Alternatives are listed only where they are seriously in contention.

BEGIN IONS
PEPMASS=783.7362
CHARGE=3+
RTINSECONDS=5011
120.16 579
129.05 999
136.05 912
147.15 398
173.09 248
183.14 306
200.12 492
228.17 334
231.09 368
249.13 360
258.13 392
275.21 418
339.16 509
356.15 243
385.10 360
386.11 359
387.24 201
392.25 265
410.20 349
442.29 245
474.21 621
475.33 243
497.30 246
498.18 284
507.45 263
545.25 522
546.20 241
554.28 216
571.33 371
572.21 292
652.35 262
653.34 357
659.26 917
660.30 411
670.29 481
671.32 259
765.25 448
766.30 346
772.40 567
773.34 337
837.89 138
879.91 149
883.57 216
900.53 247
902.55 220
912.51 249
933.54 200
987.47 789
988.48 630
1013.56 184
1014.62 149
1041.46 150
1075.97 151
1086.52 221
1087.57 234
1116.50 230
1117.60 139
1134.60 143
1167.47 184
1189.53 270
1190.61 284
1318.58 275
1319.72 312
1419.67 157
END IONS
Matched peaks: 147.15 [y1 +K], 275.21 [y2 +Q], 474.21 [y4 +AQ], 545.25 [y5 +A], 659.26 [y6 +N], 772.40 [y7 +L], 900.53 [y8 +Q], 987.47 [y9 +S], 1086.52 [y10 +V], 1189.53 [y11 +C], 1318.58 [y12 +E], 1419.67 [y13 +T], 228.17 [b2 +QV], 356.15 [b3 +Q], 571.33 [b6 +ASG], 670.29 [b7 +V], 392.25 [b8(2+) +L], 129.05 [y1-H2O], 385.10 [y3-H2O], 339.16 [b3-NH3], 410.20 [b4-NH3], 554.28 [b6-NH3], 652.35 [b7-H2O], 912.51 [b9-H2O], 1013.56 [b10-H2O], 200.12 [a2], 120.16 [imm F], 475.33 [y4+i], 546.20 [y5+i], 660.30 [y6+i], 671.32 [b7+i], 773.34 [y7+i], 988.48 [y9+i], 1014.62 [b10-H2O+i]
Proposed sequence: QVQASGVLFTECVSQLNAAQQK
Reliability: very high
Mods: none
Elemental formula: C100H165N29O34S
Calculated monoisotopic mass: 2348.1794 Da
Precursor mass error: +3.1 ppm
Backbone bonds with an ion: 17 of 21
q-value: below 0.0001
Residues whose order the peaks leave open: Q1-V2, A4-G6, A19-Q20

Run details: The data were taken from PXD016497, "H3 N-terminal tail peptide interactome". Sample organism: Xenopus laevis. Sample conditions: material: egg extract; extract: biotinylated H3.3 N-terminal tail peptide pull-down, streptavidin beads. The protease here was trypsin. Precursors were fragmented using HCD; instrument: Orbitrap Fusion. MS2 resolution: low (0.5 m/z tolerance).